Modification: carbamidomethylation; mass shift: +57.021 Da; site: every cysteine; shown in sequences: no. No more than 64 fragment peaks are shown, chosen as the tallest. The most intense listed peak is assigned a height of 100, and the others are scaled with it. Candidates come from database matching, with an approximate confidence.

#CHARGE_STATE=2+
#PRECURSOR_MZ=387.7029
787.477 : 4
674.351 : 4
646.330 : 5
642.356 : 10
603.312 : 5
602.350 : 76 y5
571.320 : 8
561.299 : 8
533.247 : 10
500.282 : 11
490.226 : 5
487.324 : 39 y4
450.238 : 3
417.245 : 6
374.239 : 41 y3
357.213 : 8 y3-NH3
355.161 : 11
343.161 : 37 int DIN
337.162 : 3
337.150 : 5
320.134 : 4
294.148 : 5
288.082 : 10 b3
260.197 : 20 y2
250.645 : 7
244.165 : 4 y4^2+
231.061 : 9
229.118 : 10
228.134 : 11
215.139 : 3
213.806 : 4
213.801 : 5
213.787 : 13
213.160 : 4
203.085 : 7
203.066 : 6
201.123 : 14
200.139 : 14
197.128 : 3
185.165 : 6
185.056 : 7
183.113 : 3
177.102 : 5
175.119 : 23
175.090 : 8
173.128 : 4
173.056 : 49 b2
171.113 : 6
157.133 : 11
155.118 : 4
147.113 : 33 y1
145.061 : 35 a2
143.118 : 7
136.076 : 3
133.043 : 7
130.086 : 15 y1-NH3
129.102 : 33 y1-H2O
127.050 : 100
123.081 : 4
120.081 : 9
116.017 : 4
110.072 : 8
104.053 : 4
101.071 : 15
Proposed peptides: {"GDDINIK": "99%"}
Chemical formula: C32H55N9O13 | Calculated mass: 773.3919 Da | Precursor error: -0.9 ppm | Share of listed intensity explained: 47% | Bond coverage: 5 of 6 | From protein: Tyrosine-protein phosphatase non-receptor type 2 (PTPN2, P17706) | Protein's organism: Homo sapiens | Measured neutral mass: 773.391 Da | Order not fixed by the main ion series: G1-D2

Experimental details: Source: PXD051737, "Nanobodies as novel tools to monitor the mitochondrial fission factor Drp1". The biological material was derived from Homo sapiens. Sample details: strain: U2OS; material: cell lysate pull-down (bound fraction); extract: nanotrap immunoprecipitation. Proteins were digested with trypsin. Acquisition was done on Q Exactive HF. Where isotope peaks gave a fragment's charge, it was converted to its singly charged m/z.